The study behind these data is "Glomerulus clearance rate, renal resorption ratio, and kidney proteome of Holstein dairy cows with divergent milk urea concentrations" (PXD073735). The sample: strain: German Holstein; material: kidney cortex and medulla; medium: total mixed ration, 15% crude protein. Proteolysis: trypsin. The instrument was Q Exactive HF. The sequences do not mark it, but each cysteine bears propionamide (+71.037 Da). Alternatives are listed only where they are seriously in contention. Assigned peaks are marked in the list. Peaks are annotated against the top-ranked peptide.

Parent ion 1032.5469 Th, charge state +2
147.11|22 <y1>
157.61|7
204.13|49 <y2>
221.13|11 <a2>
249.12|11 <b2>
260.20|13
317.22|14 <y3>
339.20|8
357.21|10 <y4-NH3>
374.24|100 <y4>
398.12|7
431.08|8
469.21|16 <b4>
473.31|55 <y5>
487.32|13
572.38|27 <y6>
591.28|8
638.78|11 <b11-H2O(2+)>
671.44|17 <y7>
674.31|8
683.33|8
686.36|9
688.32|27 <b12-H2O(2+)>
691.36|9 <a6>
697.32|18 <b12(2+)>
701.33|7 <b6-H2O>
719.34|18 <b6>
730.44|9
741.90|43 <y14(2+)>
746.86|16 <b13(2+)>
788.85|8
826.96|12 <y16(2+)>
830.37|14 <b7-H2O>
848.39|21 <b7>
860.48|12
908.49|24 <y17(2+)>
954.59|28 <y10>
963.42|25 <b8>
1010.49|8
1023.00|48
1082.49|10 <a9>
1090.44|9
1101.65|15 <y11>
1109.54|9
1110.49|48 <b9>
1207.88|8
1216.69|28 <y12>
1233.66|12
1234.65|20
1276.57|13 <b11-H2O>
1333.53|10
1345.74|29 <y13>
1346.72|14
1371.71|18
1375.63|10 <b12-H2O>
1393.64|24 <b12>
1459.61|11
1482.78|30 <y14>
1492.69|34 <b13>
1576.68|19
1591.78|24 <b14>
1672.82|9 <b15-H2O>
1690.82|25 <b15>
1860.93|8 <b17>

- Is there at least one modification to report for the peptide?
  Negative.

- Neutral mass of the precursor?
  Applying (m/z − 1.00728) × 2 yields 2063.079 Da.

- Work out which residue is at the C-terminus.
  Lysine, i.e. K.

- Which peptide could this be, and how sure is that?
  TFYGLHEDFPSVVVVGLGK (99%)

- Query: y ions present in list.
  y1, y2, y3, y4, y5, y6, y7, y10, y11, y12, y13, y14, y16 and y17.

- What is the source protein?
  Cytosol aminopeptidase (LAP3, P00727), residues 85 to 103.

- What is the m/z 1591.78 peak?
  Assignment for m/z 1591.78: b14, i.e. the first 14 residues (TFYGLHEDFPSVVV), charge 1+.

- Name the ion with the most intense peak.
  m/z 374.24 is due to y4, that is, the last 4 residues (GLGK), charge 1+.